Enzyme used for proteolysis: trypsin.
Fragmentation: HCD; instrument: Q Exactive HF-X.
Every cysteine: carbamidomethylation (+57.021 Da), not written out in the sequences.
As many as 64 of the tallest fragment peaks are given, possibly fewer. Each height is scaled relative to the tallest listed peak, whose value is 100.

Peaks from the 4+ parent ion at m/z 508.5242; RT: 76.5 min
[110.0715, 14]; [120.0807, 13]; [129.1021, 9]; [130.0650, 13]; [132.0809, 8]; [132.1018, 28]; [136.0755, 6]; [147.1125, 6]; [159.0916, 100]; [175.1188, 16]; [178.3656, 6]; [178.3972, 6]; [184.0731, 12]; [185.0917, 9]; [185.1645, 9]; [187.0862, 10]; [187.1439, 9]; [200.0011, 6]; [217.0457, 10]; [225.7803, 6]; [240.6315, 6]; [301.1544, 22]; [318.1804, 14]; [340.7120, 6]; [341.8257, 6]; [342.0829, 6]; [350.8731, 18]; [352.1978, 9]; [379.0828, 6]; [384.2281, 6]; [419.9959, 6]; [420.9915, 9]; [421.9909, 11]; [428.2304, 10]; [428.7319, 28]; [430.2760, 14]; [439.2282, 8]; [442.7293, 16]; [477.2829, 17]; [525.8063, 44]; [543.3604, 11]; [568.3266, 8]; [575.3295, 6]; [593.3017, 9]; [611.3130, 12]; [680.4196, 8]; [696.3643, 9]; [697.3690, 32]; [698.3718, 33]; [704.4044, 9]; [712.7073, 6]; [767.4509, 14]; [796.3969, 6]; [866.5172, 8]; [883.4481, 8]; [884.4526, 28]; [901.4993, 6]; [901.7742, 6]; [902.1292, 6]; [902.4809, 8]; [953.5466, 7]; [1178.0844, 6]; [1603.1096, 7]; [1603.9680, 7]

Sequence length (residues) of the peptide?
Residue count: 19.

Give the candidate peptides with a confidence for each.
1. TLHSATPSWPSVSHLALAR	99%

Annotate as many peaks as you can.
110.0715 -> immonium H | 159.0916 -> immonium W | 175.1188 -> y1 | 185.0917 -> int(PS) | 187.1439 -> a2 | 340.7120 -> y6^2+ | 350.8731 -> y10^3+ | 352.1978 -> b3 | 384.2281 -> y7^2+ | 430.2760 -> y4 | 439.2282 -> b4 | 477.2829 -> y9^2+ | 525.8063 -> y10^2+ | 543.3604 -> y5 | 593.3017 -> b6-18 | 611.3130 -> b6 | 680.4196 -> y6 | 767.4509 -> y7 | 866.5172 -> y8 | 884.4526 -> b17-18^2+ | 953.5466 -> y9

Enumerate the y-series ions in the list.
y1, y4, y5, y6, y7, y8, y9 and y10.